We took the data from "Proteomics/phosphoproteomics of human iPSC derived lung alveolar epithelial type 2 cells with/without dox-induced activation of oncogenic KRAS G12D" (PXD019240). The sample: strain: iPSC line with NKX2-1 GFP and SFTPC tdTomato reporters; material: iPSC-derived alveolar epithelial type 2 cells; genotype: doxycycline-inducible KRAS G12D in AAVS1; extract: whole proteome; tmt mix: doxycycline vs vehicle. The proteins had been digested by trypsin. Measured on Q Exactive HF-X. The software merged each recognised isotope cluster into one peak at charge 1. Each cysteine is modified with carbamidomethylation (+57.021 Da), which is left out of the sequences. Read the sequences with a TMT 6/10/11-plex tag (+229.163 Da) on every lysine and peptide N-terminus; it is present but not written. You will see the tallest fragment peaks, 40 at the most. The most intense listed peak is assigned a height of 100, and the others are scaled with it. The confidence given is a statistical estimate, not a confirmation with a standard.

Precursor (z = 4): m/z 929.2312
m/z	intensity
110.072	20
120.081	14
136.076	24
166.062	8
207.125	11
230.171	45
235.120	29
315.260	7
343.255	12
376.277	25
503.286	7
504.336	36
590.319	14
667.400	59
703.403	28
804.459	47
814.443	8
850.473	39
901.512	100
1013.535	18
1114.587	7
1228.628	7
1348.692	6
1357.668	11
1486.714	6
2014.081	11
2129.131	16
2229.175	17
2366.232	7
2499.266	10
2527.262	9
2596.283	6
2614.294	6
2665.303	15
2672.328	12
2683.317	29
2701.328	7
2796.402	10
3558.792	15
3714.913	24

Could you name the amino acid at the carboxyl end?
K, lysine.

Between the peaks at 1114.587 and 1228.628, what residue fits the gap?
The gap amounts to 114.041; the matching residue is asparagine (N) at residue mass 114.043.

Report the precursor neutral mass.
M = (m/z − 1.00728) × 4 = 3712.896 Da.

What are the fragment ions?
376.28  y1+
504.34  y2+
667.40  y3+
804.46  y4+
901.51  y5+
1348.69  y9+
2129.13  y14+
343.26  b1+
503.29  b2+
590.32  b3+
703.40  b4+
850.47  b5+
1013.54  b6+
1114.59  b7+
1228.63  b8+
1357.67  b9+
1486.71  b10+
2014.08  b13+
2229.18  b15+
2366.23  b16+
2596.28  b18-NH3+
2683.32  b19-NH3+
2796.40  b20-NH3+
315.26  a1+
207.13  int. PH-CO
235.12  int. PH
110.07  imm. H
120.08  imm. F
136.08  imm. Y
230.17  tag ion

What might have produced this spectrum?
LCSLFYTNEEVAKNTHCSSLPHYQK (99%)